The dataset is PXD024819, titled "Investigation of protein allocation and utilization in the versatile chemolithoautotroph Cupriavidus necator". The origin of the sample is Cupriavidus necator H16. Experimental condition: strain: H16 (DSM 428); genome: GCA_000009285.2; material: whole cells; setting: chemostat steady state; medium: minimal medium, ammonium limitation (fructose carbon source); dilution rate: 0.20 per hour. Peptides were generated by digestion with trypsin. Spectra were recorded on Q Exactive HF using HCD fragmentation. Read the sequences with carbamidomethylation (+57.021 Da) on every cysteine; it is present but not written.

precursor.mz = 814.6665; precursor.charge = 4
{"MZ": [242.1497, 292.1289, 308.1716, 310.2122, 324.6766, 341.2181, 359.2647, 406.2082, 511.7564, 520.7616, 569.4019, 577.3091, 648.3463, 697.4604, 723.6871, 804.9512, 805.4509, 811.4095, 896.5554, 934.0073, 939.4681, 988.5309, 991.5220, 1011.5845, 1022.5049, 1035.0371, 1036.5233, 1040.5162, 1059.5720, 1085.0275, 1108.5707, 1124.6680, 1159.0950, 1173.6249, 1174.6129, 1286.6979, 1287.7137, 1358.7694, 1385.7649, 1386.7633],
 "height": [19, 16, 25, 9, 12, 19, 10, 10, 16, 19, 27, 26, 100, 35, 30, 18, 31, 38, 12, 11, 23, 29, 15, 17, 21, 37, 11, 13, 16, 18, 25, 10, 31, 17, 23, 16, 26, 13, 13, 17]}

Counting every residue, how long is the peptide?
Residue count: 31.

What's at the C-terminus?
Lysine, K.

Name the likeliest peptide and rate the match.
HGIPTAAYQTFSDATQAHAYIDAQGAPIVIK
Probability: 99%

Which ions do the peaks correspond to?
{"internal-YQ": 292.13, "b3": 308.17, "internal-PIV": 310.21, "b7^2+": 324.68, "y3": 359.26, "b8^2+": 406.21, "b10-18^2+": 511.76, "b10^2+": 520.76, "y5": 569.40, "b6": 577.31, "b7": 648.35, "y7": 697.46, "b8": 811.41, "y9": 896.56, "y18^2+": 934.01, "b9": 939.47, "y19^2+": 991.52, "y10": 1011.58, "b10-18": 1022.50, "y20^2+": 1035.04, "b10": 1040.52, "y21^2+": 1108.57, "y11": 1124.67, "y22^2+": 1159.10, "y13": 1358.77}
Probable second peptide in the scan: QIVLNAGEEASVVVAK (2+, m/z 813.96): b2 242.15, b3 341.22, y10 988.53, y11 1059.57, y13 1286.70, y14 1385.76